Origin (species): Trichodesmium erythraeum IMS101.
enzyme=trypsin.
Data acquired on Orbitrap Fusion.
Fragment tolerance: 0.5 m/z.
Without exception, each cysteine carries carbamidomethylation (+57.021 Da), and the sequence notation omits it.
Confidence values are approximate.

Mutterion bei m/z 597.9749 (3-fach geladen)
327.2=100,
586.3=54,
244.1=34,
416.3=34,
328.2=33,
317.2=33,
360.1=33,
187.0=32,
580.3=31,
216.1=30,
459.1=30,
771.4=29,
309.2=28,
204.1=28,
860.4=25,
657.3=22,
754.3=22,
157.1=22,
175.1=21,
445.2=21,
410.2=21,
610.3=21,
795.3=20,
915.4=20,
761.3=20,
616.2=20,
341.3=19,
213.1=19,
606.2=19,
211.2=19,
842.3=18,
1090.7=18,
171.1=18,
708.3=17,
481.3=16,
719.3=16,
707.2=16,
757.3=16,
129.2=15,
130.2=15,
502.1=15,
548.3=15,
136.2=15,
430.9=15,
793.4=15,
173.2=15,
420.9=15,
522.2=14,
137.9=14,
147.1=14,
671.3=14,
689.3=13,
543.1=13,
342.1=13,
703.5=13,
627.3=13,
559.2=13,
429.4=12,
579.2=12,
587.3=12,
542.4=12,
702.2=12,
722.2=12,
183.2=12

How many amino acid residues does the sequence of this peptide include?
17 residues in total.

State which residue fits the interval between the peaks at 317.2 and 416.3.
The gap amounts to 99.1; the matching residue is valine (V) at residue mass 99.1.

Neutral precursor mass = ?
Using (m/z − 1.00728) × 3, the mass is 1790.903 Da.

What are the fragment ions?
586.3 y6; 244.1 b2; 416.3 y4; 317.2 y3; 187.0 y2-NH3; 216.1 a2; 771.4 y8; 204.1 y2; 657.3 y7; 1090.7 y11; 147.1 y1; 689.3 b13++; 559.2 b10-H2O++; 587.3 y6 13C; 702.2 b6

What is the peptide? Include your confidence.
GWPDM(ox)VFTANAGLVLGK
Estimated confidence: 0.99

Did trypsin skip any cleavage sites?
The peptide contains none.

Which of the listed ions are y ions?
y1, y2, y3, y4, y6, y7, y8 and y11.